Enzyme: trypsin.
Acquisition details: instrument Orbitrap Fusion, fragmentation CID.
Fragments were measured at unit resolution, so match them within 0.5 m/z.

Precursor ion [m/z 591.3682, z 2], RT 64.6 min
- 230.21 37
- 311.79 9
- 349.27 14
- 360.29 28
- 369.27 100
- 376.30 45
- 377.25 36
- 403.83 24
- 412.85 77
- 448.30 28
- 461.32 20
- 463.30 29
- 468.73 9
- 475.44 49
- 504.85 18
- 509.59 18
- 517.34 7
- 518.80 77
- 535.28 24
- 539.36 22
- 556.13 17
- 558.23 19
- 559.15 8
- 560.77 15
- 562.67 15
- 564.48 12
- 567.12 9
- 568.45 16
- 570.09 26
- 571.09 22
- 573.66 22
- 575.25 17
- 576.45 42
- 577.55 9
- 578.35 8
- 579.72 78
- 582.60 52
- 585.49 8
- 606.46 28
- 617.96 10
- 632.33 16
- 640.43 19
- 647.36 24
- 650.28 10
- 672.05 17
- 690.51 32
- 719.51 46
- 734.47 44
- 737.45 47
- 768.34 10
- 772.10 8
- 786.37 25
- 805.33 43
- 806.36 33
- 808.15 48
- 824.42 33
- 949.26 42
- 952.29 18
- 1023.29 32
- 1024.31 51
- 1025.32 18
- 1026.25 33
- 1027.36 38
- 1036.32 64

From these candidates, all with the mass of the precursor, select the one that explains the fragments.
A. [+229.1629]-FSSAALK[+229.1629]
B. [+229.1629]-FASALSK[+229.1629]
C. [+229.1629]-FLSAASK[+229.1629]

Final answer: B, [+229.1629]-FASALSK[+229.1629].

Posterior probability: 0.99
Peak labels: 349.27 is a1+ | 376.30 is y1+ | 448.30 is b2+ | 463.30 is y2+ | 517.34 is b3-H2O+ | 535.28 is b3+ | 576.45 is y3+ | 577.55 is y3+ isotope | 582.60 is parent-H2O++ | 606.46 is b4+ | 647.36 is y4+ | 719.51 is b5+ | 734.47 is y5+ | 805.33 is y6+